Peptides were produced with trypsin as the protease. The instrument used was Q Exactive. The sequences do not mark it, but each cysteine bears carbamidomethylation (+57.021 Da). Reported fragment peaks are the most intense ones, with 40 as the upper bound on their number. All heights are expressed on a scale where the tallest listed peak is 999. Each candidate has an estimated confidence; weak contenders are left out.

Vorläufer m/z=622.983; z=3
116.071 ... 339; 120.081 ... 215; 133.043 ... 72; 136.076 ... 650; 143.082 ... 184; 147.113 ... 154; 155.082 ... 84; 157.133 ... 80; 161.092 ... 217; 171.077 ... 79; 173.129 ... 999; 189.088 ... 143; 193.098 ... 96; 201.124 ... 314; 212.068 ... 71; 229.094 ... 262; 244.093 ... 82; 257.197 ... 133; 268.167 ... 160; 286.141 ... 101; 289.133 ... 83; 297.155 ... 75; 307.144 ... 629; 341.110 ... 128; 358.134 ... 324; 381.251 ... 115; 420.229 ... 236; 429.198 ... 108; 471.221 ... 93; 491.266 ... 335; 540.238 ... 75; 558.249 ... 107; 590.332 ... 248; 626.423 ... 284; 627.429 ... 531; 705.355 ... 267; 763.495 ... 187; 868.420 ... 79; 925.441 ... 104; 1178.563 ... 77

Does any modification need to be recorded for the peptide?
No.

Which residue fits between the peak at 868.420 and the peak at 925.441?
Between the peaks lies a gap of 57.021, matching glycine (G), for which the residue mass is 57.021.

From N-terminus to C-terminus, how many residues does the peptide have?
It contains 17 residues.

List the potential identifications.
SLNNELIGTGYDVALCK - 0.99

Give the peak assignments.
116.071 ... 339 unassigned; 120.081 ... 215 unassigned; 133.043 ... 72 Imm-C(cam); 136.076 ... 650 Imm-Y; 143.082 ... 184 unassigned; 147.113 ... 154 y1+; 155.082 ... 84 unassigned; 157.133 ... 80 unassigned; 161.092 ... 217 unassigned; 171.077 ... 79 unassigned; 173.129 ... 999 a2+; 189.088 ... 143 unassigned; 193.098 ... 96 unassigned; 201.124 ... 314 b2+; 212.068 ... 71 unassigned; 229.094 ... 262 internal NN; 244.093 ... 82 internal NE; 257.197 ... 133 unassigned; 268.167 ... 160 unassigned; 286.141 ... 101 internal DVA; 289.133 ... 83 y2-H2O+; 297.155 ... 75 b3-H2O+; 307.144 ... 629 y2+; 341.110 ... 128 unassigned; 358.134 ... 324 internal NNE; 381.251 ... 115 unassigned; 420.229 ... 236 y3+; 429.198 ... 108 unassigned; 471.221 ... 93 internal LNNE; 491.266 ... 335 y4+; 540.238 ... 75 b5-H2O+; 558.249 ... 107 b5+; 590.332 ... 248 y5+; 626.423 ... 284 unassigned; 627.429 ... 531 unassigned; 705.355 ... 267 y6+; 763.495 ... 187 unassigned; 868.420 ... 79 y7+; 925.441 ... 104 y8+; 1178.563 ... 77 unassigned

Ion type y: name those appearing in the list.
y1, y2, y3, y4, y5, y6, y7 and y8.

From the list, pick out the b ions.
b2 and b5.